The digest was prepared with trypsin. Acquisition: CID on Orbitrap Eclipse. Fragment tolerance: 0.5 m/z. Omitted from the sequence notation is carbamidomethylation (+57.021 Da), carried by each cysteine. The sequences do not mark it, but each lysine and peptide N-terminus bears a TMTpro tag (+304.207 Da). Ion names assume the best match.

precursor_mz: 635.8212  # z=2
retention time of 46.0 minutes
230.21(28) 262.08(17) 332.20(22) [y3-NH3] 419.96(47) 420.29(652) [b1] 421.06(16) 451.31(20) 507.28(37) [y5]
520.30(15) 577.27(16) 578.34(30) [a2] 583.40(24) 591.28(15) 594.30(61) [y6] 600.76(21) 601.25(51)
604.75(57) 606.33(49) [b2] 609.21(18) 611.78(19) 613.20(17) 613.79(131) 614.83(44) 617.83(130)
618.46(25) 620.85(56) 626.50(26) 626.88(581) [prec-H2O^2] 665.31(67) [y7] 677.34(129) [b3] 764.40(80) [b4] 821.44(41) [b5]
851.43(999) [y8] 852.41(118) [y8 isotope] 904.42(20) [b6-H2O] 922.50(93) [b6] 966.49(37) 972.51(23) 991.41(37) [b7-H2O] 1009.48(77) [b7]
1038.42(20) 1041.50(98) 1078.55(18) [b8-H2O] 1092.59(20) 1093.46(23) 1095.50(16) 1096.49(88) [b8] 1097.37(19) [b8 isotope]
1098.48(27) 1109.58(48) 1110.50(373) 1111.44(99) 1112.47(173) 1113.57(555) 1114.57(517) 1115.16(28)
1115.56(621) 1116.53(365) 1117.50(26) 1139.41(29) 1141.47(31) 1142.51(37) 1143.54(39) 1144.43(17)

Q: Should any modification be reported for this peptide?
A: Negative.

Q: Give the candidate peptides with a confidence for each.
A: DWASGTSSR (0.99)

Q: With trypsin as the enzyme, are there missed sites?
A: None present.